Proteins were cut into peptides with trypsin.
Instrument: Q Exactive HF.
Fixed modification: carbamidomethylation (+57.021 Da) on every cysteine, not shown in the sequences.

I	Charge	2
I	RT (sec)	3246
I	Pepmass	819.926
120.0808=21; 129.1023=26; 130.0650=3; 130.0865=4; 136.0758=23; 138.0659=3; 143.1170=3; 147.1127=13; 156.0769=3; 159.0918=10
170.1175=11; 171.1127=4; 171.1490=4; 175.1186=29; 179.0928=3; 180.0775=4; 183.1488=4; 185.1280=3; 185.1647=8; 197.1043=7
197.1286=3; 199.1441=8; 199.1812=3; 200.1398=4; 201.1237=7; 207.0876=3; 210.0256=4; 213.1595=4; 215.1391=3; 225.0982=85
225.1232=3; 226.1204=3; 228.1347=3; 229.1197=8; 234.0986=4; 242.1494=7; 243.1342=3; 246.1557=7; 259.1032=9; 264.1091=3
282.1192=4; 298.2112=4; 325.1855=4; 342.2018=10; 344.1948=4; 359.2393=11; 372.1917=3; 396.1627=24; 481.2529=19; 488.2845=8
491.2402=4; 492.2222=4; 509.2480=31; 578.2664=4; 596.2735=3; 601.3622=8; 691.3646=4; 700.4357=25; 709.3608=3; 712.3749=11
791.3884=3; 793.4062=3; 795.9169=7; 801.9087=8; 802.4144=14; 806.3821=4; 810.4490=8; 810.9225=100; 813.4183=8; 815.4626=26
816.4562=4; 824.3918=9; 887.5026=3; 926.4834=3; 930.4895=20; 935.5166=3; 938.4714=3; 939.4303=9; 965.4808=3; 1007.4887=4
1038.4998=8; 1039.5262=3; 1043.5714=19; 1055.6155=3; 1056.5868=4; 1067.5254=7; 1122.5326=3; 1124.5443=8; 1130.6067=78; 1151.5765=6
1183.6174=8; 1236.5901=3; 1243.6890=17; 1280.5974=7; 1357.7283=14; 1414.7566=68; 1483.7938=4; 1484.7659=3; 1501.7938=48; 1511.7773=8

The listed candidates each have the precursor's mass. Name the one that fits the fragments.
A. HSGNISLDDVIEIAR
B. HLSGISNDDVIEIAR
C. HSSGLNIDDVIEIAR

A, namely HSGNISLDDVIEIAR.

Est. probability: 99%
Assigned peaks: 810.9225 precursor-H2O^2 | 225.0982 b(2) | 1130.6067 y(10) | 1414.7566 y(13) | 1501.7938 y(14) | 509.2480 b(5) | 175.1186 y(1) | 815.4626 y(7) | 700.4357 y(6) | 396.1627 b(4) | 930.4895 y(8) | 1043.5714 y(9) | 481.2529 a(5) | 1243.6890 y(11) | 1357.7283 y(12) | 359.2393 y(3) | 342.2018 internal VIE | 939.4303 b(9) | 259.1032 internal SGN | 824.3918 b(8) | 601.3622 y(5) | 185.1647 internal VI-CO | 488.2845 y(4) | 1038.4998 b(10) | 229.1197 internal LD | 246.1557 y(2) | 201.1237 internal IS | 1280.5974 b(12) | 197.1043 a(2) | 1151.5765 b(11) | 578.2664 b(6)-H2O | 806.3821 b(8)-H2O | 282.1192 b(3) | 491.2402 b(5)-H2O | 200.1398 internal NI-CO | 213.1595 internal VI | 492.2222 b(5)-NH3 | 1483.7938 y(14)-H2O | 596.2735 b(6) | 215.1391 internal IE-CO | 185.1280 internal IA | 225.1232 internal IE-H2O | 207.0876 b(2)-H2O | 1484.7659 y(14)-NH3 | 709.3608 b(7) | 264.1091 b(3)-H2O | 243.1342 internal IE | 228.1347 internal NI